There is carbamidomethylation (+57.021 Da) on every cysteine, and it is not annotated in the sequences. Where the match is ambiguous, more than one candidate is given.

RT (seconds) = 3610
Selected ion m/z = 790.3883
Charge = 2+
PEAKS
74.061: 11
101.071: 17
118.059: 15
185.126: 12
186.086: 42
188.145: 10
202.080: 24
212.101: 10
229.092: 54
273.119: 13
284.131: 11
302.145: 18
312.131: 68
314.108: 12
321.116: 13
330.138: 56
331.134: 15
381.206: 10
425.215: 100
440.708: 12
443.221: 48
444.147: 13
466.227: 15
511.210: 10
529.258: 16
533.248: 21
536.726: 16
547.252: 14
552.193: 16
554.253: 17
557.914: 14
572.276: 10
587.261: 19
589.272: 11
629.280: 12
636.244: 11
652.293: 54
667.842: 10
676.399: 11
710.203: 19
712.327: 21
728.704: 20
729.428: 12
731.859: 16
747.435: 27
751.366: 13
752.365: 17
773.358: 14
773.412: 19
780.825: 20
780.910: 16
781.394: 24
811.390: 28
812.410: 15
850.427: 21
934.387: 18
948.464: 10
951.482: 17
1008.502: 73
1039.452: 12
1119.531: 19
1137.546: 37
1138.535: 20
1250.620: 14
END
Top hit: [Carbamyl]-GQTLEGTVVSTDMAK
Posterior probability: 85%
Lower-ranked matches: something else, probability 15%
Molecular formula: C64H110N18O26S | Mass error: +3.9 ppm | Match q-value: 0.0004 | Observed mass: 1578.762 Da | Order not fixed by the main ion series: G1-Q2, S10-K15
What each peak is: 74.061 imm(T); 101.071 imm(Q); 229.092 b2+; 302.145 a3+; 312.131 b3-H2O+; 330.138 b3+; 425.215 b4-H2O+; 443.221 b4+; 547.252 y5-H2O+; 554.253 b5-H2O+; 572.276 b5+; 629.280 b6+; 652.293 y6+; 712.327 b7-H2O+; 731.859 y14-NH3++; 751.366 y7+; 781.394 p-H2O++; 811.390 b8-H2O+; 850.427 y8+; 951.482 y9+; 1008.502 y10+; 1119.531 y11-H2O+; 1137.546 y11+; 1250.620 y12+

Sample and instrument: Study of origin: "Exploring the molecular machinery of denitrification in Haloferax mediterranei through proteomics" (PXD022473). Organism: Haloferax mediterranei ATCC 33500. The sample: strain: R-4 (ATCC 33500); material: membrane fraction (detergent micelles); genotype: wild type; treatment: anaerobic with 50 mM nitrate (denitrifying); time: 6 days anaerobic incubation; medium: 20% salt water with 0.5% yeast extract; extract: Triton X-100 solubilised membrane proteins; method: reversed-phase peptide LC, positive ESI QTOF, Auto MS/MS. Digestion of the proteins employed trypsin. Precursor fragmentation: CID.